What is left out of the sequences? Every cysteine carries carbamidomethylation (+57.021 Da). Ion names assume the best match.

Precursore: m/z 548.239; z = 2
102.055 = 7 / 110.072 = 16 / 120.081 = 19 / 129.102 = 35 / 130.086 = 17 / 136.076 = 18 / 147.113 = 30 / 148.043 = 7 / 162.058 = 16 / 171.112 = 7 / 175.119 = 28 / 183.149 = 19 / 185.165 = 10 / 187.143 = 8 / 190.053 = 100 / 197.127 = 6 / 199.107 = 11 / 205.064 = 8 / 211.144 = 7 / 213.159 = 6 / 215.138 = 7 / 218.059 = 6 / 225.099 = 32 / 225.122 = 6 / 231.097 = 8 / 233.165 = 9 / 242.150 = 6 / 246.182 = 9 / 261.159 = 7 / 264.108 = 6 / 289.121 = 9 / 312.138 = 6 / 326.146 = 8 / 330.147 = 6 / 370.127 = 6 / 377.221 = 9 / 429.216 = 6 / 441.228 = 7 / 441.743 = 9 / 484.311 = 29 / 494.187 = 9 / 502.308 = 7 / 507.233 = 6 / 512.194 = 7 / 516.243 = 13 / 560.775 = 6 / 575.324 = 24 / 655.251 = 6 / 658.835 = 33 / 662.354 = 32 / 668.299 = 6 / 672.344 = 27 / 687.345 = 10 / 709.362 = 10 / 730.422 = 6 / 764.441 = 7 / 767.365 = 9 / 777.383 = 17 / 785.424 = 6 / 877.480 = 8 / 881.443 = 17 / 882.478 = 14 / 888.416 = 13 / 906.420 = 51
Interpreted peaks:
y1 147.11
y2 246.18
y3 377.22
y5 575.32
y6 662.35
y7 777.38
y8 906.42
b1 190.05
y1-H2O 129.10
y1-NH3 130.09
y8-H2O 888.42
b3-CH4SO 370.13
a1 162.06
precursor-CH4SO 2+ 516.24
int. PTM-H2O 312.14
int. PTM 330.15
int. PTMV 429.22
imm. E 102.06
Likeliest peptide: [Acetyl]-M[Oxidation]EDSPTMVK [very high]
Theoretical neutral mass: 1094.4624 Da | Share of listed intensity explained: 44% | Bonds covered: 7 of 8 | Organism: Mus musculus | Stretches of unproven order: P5-T6

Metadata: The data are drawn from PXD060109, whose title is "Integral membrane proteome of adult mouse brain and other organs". Sample from Mus musculus. Conditions of this sample: genotype: wild type; material: spleen; extract: integral membrane fraction (carbonate-extracted); time: adult. The peptides result from digestion with trypsin.